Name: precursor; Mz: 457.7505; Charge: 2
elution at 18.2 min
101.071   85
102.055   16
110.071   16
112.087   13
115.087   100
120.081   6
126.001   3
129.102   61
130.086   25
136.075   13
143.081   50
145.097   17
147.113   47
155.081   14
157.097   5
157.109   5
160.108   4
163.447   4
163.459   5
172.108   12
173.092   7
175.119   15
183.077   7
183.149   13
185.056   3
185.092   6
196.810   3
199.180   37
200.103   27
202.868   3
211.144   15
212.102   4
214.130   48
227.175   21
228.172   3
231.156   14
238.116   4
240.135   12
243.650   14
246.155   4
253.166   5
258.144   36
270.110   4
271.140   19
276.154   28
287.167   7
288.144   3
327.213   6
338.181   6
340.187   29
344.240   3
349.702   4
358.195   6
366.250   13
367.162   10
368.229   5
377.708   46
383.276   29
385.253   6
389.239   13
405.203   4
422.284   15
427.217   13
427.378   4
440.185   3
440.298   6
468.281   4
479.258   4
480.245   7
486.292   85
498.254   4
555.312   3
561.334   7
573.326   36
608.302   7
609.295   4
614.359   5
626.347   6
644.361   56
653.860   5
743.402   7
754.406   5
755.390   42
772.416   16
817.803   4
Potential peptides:
1) AAQASPLEK [99%]
Modified residues: none | Share of listed intensity explained: 66% | Neutral mass: 913.486 Da | Residues whose order the peaks leave open: none
Peak labels: 147.113 [y1+], 276.154 [y2+], 389.239 [y3+], 486.292 [y4+], 243.650 [y4++], 573.326 [y5+], 287.167 [y5++], 644.361 [y6+], 772.416 [y7+], 143.081 [b2+], 271.140 [b3+], 129.102 [y1-H2O+], 130.086 [y1-NH3+], 258.144 [y2-H2O+], 468.281 [y4-H2O+], 555.312 [y5-H2O+], 626.347 [y6-H2O+], 754.406 [y7-H2O+], 755.390 [y7-NH3+], 377.708 [y7-H2O++], 115.087 [a2+], 157.097 [int SP-CO], 172.108 [int AQ-CO], 183.149 [int PL-CO], 185.092 [int SP], 200.103 [int AQ], 211.144 [int PL], 340.187 [int PLE], 427.217 [int SPLE], 101.071 [immonium Q], 102.055 [immonium E]

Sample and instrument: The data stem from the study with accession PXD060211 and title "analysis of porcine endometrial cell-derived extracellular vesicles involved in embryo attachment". Organism(s): Sus scrofa domesticus. EVs isolated from serum-free conditioned medium of primary endometrial cells; proteins separated by 12.5% SDS-PAGE, in-gel trypsin digestion; nano-RP C18 LC (100 min gradient) on Q Exactive Plus, DDA; emPAI quantification. The sample was digested using trypsin.